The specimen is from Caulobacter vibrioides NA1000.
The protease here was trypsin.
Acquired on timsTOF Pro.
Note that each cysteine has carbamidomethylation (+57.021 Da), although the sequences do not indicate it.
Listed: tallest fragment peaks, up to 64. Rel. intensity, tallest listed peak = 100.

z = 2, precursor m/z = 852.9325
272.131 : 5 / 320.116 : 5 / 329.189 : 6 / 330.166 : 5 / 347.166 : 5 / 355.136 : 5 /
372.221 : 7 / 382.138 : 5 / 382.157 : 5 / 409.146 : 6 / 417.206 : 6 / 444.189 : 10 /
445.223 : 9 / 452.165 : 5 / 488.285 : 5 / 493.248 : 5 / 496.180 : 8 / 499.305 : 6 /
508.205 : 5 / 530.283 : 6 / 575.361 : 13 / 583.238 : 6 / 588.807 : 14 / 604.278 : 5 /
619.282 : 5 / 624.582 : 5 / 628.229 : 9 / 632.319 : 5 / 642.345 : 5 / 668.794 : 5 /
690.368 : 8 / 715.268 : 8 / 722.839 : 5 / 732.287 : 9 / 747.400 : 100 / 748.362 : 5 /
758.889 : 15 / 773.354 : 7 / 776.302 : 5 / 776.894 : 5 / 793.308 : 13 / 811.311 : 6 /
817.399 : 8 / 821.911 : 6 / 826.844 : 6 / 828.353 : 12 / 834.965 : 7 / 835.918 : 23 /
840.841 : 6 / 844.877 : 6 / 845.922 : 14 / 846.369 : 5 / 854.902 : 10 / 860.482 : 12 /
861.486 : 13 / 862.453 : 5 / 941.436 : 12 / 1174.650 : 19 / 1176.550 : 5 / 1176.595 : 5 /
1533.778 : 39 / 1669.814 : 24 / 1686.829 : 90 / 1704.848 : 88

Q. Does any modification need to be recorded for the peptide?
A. No, nothing to report.

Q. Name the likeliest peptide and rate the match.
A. GNTNGSNSLLGDTSLVR
Assignment confidence: secure

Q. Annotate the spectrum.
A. [(575.36, "y5"), (690.37, "y6 +D"), (747.40, "y7 +G"), (860.48, "y8 +L"), (1174.65, "y11 +NSL"), (1533.78, "y15"), (444.19, "b5"), (732.29, "b8 +SNS"), (758.89, "y15-NH3^2"), (628.23, "b7-NH3"), (715.27, "b8-NH3"), (828.35, "b9-NH3"), (941.44, "b10-NH3"), (1704.85, "precursor"), (861.49, "y8+i")]

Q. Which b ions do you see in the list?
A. b5 and b8.

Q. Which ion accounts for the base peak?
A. m/z 747.400 is assigned as y7, that is, the last 7 residues (GDTSLVR), charge 1+.

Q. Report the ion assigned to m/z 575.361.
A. That's y5 at m/z 575.361, in other words the last 5 residues (TSLVR), charge 1+.

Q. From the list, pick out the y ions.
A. y5, y6, y7, y8, y11 and y15.